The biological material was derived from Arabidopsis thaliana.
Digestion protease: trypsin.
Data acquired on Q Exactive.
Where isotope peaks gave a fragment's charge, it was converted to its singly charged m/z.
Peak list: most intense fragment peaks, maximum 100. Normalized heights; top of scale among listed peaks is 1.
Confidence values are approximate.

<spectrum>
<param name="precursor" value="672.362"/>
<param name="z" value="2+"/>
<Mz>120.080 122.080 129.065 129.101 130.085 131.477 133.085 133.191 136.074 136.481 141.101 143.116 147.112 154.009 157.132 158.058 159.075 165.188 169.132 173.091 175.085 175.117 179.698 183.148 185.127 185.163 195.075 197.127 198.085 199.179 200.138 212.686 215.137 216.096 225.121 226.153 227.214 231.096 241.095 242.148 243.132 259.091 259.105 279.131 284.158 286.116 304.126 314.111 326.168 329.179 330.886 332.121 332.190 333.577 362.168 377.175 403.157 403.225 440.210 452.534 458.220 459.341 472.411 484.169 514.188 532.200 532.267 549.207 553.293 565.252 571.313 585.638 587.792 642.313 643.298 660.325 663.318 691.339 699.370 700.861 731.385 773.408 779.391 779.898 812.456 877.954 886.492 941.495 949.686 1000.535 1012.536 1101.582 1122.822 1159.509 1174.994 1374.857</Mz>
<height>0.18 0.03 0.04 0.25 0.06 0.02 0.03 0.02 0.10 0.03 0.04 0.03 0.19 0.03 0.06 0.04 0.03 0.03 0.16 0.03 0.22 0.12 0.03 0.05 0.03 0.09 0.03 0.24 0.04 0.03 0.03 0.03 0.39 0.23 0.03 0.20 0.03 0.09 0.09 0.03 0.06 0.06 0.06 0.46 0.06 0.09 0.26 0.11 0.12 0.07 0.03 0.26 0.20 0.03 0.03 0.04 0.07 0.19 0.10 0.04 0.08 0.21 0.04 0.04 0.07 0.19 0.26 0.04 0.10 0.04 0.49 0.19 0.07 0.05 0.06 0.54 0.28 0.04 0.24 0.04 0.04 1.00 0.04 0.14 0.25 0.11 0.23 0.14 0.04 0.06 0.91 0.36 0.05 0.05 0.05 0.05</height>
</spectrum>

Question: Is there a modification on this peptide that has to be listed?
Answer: No.

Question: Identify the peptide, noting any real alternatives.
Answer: ELTNILQEAGQK
How sure: 0.99

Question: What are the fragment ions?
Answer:
  129.065 internal-AG
  129.101 y1-H2O
  130.085 y1-NH3
  147.112 y1
  198.085 internal-TN-H2O
  215.137 a2
  216.096 internal-TN
  225.121 b2-H2O
  242.148 internal-LQ
  243.132 b2
  326.168 b3-H2O
  329.179 internal-LTN
  332.190 y3
  403.225 y4
  440.210 b4-H2O
  458.220 b4
  532.267 y5
  553.293 b5-H2O
  642.313 y6-H2O
  643.298 y6-NH3
  660.325 y6
  773.408 y7
  886.492 y8
  941.495 b8
  1000.535 y9
  1101.582 y10